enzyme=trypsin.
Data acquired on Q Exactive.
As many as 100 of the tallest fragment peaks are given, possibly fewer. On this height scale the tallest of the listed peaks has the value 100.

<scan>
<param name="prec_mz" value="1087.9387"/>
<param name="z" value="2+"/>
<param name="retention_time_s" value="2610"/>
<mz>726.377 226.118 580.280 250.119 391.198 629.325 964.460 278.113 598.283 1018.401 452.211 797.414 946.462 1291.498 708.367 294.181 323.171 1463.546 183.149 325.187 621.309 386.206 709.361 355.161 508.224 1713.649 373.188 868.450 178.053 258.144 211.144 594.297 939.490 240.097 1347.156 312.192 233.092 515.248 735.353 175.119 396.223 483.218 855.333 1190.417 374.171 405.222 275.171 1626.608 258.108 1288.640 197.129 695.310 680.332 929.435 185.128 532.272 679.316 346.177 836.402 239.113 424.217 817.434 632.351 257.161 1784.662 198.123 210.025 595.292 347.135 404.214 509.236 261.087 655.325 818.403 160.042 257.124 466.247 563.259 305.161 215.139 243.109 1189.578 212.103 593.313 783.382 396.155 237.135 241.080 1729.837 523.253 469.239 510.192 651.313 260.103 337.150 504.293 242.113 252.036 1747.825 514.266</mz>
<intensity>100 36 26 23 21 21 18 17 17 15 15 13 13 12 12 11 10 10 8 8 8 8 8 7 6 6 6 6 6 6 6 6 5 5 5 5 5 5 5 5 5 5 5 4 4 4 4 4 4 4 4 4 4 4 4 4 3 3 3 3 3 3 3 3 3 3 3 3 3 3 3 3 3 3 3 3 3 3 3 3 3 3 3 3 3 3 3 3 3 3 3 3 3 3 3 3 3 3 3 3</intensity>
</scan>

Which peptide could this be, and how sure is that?
NYLASYGDTGDYC[Carbamidomethyl]DNYQR, probability 99%

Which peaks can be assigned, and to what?
y1 = 175.119, a2 = 250.119, b2-H2O = 260.103, b2-NH3 = 261.087, b2 = 278.113, b3-H2O = 373.188, b3-NH3 = 374.171, b3 = 391.198, y3 = 466.247, y4-NH3 = 563.259, y4 = 580.280, y5 = 695.310, y6 = 855.333, y7 = 1018.401, y10 = 1291.498, y12 = 1463.546, y13 = 1626.608, y14 = 1713.649, y15 = 1784.662

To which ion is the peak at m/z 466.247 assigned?
The peak at m/z 466.247 comes from y3, that is, the last 3 residues (YQR), charge 1+.

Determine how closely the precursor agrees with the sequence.
Using the theoretical m/z of 1087.9396, one obtains an error of -0.9 ppm.

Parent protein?
Zygote arrest protein 1.S (zar1.S, Q7T3U0), residues 26 to 43; the same sequence is also encoded elsewhere (other genes: 2).